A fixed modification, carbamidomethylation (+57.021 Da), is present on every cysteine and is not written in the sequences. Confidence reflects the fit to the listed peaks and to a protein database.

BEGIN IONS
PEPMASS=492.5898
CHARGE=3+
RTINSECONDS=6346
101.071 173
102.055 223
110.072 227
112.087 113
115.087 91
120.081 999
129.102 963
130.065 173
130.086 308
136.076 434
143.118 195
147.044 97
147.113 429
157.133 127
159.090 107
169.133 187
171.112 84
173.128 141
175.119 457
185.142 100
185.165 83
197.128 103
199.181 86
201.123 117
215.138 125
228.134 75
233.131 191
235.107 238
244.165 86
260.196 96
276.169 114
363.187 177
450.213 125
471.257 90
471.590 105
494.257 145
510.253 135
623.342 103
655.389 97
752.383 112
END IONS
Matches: {"M[Oxidation]LSTFKELFSEK": 0.90}
PTMs: oxidation on M1 | Formula: C67H106N14O21S | Theoretical neutral mass: 1474.7378 Da | Explained intensity: 49% | Bonds covered: 5 of 11 | Source protein: Gem-associated protein 5 (GEMIN5, Q8TEQ6) | Protein positions: 1352-1363 | Measured neutral mass: 1474.748 Da
Assigned peaks: 147.11 is y1, 363.19 is y3, 510.25 is y4, 623.34 is y5, 752.38 is y6, 129.10 is y1-H2O, 130.09 is y1-NH3, 197.13 is b2-CH4SO, 233.13 is a2, 471.26 is parent-CH4SO+++, 102.06 is imm E, 120.08 is imm F, 471.59 is parent-CH4SO+++ 13C

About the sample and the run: The analysed material came from Homo sapiens. The sample: strain: primary erythroid progenitor (CFU-E) cells; material: whole cell lysate; clinical group: healthy donor; treatment: unstimulated, growth factor deprived; method: label-free LC-MS/MS, Q Exactive. Digestion protease: trypsin. Fragmentation used: HCD.